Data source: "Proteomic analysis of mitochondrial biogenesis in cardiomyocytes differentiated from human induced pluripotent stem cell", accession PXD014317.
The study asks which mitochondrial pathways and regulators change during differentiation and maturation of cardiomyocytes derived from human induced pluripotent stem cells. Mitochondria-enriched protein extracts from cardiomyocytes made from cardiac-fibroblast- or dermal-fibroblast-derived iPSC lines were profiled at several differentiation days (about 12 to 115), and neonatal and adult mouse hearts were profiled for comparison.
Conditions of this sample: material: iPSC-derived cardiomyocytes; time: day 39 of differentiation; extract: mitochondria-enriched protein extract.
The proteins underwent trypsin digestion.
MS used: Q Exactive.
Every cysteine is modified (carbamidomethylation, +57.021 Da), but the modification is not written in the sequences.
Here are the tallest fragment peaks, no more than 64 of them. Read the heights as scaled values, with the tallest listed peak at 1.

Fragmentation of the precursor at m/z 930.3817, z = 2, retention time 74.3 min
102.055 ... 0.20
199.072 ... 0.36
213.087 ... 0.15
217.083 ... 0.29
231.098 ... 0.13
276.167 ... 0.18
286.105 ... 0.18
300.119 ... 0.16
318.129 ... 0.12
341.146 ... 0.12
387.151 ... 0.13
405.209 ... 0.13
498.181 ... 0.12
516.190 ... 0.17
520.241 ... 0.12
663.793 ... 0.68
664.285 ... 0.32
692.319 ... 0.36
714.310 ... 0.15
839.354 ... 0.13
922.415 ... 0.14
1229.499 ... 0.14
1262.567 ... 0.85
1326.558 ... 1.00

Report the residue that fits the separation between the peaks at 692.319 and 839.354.
A gap of 147.035 fits methionine (M) with oxidation, residue mass 147.035.

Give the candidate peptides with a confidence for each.
ESSETPDQFM[Oxidation]TADETR
Confidence in the match: near certain, 99%

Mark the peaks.
102.06 is a(1); 199.07 is b(2)-18; 213.09 is int PD; 217.08 is b(2); 231.10 is int ET; 276.17 is y(2); 286.11 is b(3)-18; 300.12 is int SET-18; 318.13 is int SET; 341.15 is int PDQ; 405.21 is y(3); 516.19 is b(5)-18; 520.24 is y(4); 663.79 is y(11)(2+); 692.32 is y(6); 714.31 is y(12)(2+); 839.35 is y(7); 1229.50 is y(10); 1262.57 is y(11)-64; 1326.56 is y(11)

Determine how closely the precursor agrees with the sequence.
Compared with the calculated m/z (930.3836), the error amounts to -2.1 ppm.

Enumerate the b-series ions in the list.
b2.